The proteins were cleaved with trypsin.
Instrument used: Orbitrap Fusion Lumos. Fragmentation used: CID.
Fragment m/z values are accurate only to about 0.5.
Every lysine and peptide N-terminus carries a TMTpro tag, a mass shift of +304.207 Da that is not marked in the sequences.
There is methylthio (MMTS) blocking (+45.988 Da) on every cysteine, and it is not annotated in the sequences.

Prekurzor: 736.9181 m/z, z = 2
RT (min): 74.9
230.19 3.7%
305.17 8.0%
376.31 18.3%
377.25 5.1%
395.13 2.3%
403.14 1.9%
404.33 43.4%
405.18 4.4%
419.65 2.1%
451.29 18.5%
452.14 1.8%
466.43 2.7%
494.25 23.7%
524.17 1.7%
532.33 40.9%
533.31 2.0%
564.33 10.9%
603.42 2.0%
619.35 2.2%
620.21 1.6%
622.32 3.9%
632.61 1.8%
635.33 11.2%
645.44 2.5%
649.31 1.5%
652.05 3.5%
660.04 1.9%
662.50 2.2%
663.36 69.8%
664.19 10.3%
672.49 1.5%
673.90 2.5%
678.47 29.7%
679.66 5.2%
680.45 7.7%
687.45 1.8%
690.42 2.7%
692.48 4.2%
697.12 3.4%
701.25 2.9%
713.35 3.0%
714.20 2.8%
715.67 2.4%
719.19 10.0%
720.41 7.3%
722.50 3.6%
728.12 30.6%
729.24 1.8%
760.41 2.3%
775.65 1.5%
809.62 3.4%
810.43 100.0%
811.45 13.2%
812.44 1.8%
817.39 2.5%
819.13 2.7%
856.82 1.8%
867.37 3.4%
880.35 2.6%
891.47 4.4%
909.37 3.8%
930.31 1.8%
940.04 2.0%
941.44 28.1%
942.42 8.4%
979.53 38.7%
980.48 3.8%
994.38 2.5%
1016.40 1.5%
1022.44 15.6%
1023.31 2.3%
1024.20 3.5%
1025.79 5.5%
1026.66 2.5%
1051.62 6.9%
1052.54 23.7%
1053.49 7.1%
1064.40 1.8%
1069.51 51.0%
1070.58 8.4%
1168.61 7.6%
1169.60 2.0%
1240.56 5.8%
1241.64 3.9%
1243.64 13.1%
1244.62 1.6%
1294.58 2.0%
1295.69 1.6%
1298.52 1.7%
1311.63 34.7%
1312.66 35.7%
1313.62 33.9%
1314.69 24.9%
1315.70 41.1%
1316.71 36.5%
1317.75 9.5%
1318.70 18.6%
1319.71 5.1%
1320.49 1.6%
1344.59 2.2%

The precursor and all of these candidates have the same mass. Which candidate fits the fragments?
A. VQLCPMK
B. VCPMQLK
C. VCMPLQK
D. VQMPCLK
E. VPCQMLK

Which one? D, VQMPCLK. Matched b and y ions per candidate: 9 for A, 7 for B, 6 for C, 12 for D and 6 for E.

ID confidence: confident
Annotated peaks:
  810.43 y4
  663.36 b3
  1069.51 y6
  404.33 b1
  532.33 b2
  728.12 prec-H2O++
  941.44 y5
  1052.54 y6-NH3
  451.29 y1
  376.31 a1
  1022.44 b6
  811.45 y4 isotope
  635.33 a3
  564.33 y2
  664.19 b3 isotope
  1070.58 y6 isotope
  942.42 y5 isotope
  1053.49 y6-NH3 isotope
  891.47 b5-H2O
  405.18 b1 isotope
  909.37 b5
  713.35 y3
  645.44 b3-H2O
  760.41 b4
  1023.31 b6 isotope
  533.31 b2 isotope
  452.14 y1 isotope